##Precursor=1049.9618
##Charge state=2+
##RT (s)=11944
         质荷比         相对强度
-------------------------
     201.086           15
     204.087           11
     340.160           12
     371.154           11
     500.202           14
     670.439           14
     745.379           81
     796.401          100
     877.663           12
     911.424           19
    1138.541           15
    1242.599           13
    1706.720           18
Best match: QTSAEADEENLDPNQYFK (confidence 0.60); else something unlisted (confidence 0.40)
Fragment annotation: 201.086: internal AE, 340.160: internal PNQ, 371.154: b(4)-NH3, 500.202: b(5)-NH3, 796.401: y(6), 911.424: y(7), 1138.541: y(9)

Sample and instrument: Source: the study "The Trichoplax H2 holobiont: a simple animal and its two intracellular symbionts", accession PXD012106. Sample source (organism): Trichoplax sp. H2. Sample conditions: material: whole animals. The digestion used trypsin. The peptide ions were fragmented by HCD; the mass spectrometer was Q Exactive.